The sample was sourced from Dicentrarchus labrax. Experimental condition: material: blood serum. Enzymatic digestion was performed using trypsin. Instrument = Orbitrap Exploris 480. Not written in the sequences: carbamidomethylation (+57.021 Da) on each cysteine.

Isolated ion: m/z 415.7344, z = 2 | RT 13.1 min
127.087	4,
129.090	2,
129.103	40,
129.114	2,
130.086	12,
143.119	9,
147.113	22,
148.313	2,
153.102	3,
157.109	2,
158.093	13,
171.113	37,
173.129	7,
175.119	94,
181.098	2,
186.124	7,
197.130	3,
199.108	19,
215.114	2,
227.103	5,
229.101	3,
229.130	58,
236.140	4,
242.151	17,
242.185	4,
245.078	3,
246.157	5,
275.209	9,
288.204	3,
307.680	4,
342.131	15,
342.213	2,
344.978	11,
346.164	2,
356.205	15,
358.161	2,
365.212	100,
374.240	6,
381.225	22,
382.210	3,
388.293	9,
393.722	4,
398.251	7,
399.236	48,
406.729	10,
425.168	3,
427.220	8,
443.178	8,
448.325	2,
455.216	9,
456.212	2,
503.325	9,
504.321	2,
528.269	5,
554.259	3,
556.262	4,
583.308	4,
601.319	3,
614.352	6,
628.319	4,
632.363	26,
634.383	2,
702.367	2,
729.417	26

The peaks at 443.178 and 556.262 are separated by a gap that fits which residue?
Subtraction gives 113.084, which matches the residue mass of leucine or isoleucine (L/I) (113.084).

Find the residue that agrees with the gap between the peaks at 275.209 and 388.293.
The spacing comes out at 113.084. That corresponds to leucine or isoleucine (L/I), residue mass 113.084.

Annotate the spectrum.
y1 +K = 147.113 | y2 +K = 275.209 | y3 +I = 388.293 | y4 +D = 503.325 | y5 +E = 632.363 | y6 +P = 729.417 | y6(2+) = 365.212 | b2 +TP = 199.108 | b4 +ED = 443.178 | b5 +I = 556.262 | y1-H2O = 129.103 | y1-NH3 = 130.086 | y5-H2O = 614.352 | y5-H2O(2+) = 307.680 | y6-H2O(2+) = 356.205 | b2-H2O = 181.098 | b4-H2O = 425.168 | a2 = 171.113 | a5 = 528.269 | parent-H2O(2+) = 406.729 | PE internal = 227.103 | ED internal = 245.078 | PED internal = 342.131 | EDI internal = 358.161 | PEDI internal = 455.216 | PEDIK internal = 583.308

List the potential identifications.
1. TPEDIKK (0.99)

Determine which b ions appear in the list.
b2, b4 and b5.

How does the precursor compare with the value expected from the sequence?
Calc. m/z 415.7345, error -0.3 ppm.

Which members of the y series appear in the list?
y1, y2, y3, y4, y5 and y6.